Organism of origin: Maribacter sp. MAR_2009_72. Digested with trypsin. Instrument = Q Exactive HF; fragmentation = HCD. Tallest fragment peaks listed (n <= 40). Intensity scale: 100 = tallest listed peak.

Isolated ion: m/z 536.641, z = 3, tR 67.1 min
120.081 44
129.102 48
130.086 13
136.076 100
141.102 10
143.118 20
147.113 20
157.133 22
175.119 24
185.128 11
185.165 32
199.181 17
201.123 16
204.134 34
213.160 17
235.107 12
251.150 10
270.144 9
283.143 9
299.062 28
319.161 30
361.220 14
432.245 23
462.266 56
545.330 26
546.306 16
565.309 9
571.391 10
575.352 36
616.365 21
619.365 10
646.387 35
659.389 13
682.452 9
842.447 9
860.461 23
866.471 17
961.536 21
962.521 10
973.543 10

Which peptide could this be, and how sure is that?
VLLSSLEGYAITSVR (90%)

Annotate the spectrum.
136.076 immonium Y, 462.266 y4+, 575.352 y5+, 646.387 y6+, 185.165 a2+, 175.119 y1+, 866.471 y8+, 213.160 b2+, 361.220 y3+, 962.521 b9+

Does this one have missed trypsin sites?
Missed sites: 0.

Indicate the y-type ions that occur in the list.
y1, y3, y4, y5, y6 and y8.

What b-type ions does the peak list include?
b2 and b9.